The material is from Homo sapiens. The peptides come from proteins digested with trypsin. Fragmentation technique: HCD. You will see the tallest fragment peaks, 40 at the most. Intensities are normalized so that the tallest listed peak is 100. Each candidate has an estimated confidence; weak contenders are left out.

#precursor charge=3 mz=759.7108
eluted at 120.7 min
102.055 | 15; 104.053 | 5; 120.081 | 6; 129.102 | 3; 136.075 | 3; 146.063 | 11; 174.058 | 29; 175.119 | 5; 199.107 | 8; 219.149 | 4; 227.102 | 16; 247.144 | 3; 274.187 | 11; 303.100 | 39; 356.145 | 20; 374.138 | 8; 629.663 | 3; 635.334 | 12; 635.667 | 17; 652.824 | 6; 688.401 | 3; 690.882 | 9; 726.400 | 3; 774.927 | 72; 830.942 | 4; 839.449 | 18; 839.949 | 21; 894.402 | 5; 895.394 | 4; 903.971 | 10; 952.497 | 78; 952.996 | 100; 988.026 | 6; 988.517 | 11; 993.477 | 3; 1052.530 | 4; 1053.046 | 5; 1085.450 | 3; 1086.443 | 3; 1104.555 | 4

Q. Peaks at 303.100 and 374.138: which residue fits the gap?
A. That is a gap of 71.038, so it matches alanine (A) (residue mass 71.037).

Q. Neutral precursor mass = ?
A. First m/z − 1.00728, then × 3: 2276.111 Da.

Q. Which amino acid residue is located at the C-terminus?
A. R (arginine).

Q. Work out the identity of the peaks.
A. y1 = 175.119, y2 = 274.187, y6 = 688.401, y13++ = 690.882, y14++ = 726.400, y15++ = 774.927, y16++ = 839.449, y17++ = 903.971, y18++ = 952.497, y18+++ = 635.334, y20++ = 1052.530, b1 = 174.058, b2 = 303.100, b3 = 374.138, y16-NH3++ = 830.942, a1 = 146.063, int. PE-CO = 199.107, int. PE = 227.102, int. PEE = 356.145, imm(E) = 102.055, imm(M) = 104.053, y18+++ 13C = 635.667, y16++ 13C = 839.949, y18++ 13C = 952.996

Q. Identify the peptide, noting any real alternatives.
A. (ac)-MEAPEEPAPVRGGPEATLEVR
ID confidence: 99%